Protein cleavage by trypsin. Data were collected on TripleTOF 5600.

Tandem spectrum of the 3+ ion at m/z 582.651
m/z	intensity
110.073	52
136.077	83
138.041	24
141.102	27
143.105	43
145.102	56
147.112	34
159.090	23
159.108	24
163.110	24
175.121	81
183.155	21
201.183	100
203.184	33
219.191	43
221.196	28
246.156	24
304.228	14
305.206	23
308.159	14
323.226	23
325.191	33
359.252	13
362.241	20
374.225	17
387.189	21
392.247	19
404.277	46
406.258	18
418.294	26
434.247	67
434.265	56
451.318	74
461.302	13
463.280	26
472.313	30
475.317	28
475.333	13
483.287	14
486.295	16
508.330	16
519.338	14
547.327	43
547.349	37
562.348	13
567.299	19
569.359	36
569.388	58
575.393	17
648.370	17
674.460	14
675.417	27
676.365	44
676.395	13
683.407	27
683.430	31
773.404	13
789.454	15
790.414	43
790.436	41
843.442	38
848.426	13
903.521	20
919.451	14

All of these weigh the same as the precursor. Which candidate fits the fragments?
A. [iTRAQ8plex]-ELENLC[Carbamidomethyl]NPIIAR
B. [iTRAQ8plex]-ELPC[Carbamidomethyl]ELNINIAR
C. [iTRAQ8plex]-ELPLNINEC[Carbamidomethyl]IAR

Answer: A
The counts of b and y ions that match are 10 for A, 4 for B and 4 for C.

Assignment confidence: 99%
Interpreted peaks: 175.121: y1, 246.156: y2, 325.191: int(NPI), 406.258: a1, 434.247: b1, 519.338: a2, 547.349: b2, 569.388: y5, 676.395: b3, 683.430: y6, 773.404: b4-17, 790.414: b4, 843.442: y7, 903.521: b5